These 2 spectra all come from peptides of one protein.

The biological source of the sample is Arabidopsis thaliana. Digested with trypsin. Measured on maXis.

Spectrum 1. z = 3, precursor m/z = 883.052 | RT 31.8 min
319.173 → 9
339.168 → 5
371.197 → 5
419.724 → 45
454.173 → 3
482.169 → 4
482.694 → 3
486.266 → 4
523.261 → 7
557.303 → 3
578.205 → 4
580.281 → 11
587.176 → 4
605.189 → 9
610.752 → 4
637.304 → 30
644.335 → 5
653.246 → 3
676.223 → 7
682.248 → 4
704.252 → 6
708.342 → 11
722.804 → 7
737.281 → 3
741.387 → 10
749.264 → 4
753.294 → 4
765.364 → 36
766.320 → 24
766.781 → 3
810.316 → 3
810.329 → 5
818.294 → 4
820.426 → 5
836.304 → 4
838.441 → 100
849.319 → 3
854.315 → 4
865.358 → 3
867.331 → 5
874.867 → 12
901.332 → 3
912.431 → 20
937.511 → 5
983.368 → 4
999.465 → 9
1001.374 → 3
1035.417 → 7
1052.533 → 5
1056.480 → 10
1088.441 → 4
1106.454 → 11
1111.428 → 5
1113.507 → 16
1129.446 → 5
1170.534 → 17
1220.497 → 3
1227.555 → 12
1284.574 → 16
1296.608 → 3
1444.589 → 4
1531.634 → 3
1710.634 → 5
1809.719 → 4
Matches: {"M(ox)YQGGEAGGPAAGGMDEDVPPSAGGAGPK": 0.99}
What each peak is:
371.20: y9²⁺
419.72: y10²⁺
486.27: y6
557.30: y7
644.34: y8
682.25: b6
741.39: y9
820.43: y10-H2O
838.44: y10
849.32: b9-H2O
867.33: b9
937.51: y11
1035.42: b11
1052.53: y12
1088.44: b12-H2O
1106.45: b12
1220.50: b14
1296.61: y14
1710.63: b18

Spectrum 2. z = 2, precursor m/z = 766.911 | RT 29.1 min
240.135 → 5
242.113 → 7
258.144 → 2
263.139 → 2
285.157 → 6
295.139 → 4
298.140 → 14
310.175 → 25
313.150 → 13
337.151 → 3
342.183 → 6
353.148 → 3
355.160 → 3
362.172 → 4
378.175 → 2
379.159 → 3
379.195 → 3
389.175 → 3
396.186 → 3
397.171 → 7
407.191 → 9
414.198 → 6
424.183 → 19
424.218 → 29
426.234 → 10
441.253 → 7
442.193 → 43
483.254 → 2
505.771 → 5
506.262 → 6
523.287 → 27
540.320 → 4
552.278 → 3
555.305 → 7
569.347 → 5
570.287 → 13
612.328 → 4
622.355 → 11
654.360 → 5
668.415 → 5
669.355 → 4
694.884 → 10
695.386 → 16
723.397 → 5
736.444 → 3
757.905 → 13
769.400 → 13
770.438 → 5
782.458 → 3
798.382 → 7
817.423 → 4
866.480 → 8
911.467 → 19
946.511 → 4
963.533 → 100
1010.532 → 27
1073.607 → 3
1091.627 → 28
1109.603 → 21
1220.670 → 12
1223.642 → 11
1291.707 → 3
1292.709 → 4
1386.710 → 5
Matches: {"SGPAEKPMIVVNYK": 0.99}
What each peak is:
240.14: internal EK-H2O
242.11: b3
258.14: internal EK
285.16: a4
295.14: b4-H2O
298.14: internal PAE
310.18: y2
313.15: b4
342.18: internal PMI
355.16: internal GPAE
407.19: y3-NH3
414.20: a5
424.18: b5-H2O
424.22: y3
426.23: internal PAEK
441.25: internal PMIV
442.19: b5
505.77: b10²⁺
506.26: y4-NH3
523.29: y4
540.32: internal PMIVV
552.28: b6-H2O
555.31: b11²⁺
570.29: b6
612.33: b12²⁺
622.36: y5
654.36: internal PMIVVN
694.88: y12²⁺
695.39: y12²⁺ 13C
723.40: y13²⁺
757.91: precursor-H2O²⁺
798.38: b8
866.48: y7
911.47: b9
946.51: y8-NH3
963.53: y8
1010.53: b10
1091.63: y9
1109.60: b11
1220.67: y10
1223.64: b12
1291.71: y11
1292.71: y11 13C
1386.71: b13

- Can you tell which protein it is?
  Heat shock 70 kDa protein 3 (HSP70-3, O65719).

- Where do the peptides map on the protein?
  SGPAEKPMIVVNYK (99-112), MYQGGEAGGPAAGGMDEDVPPSAGGAGPK (616-644).

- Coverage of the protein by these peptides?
  Together they cover 43 out of 649 residues (7%).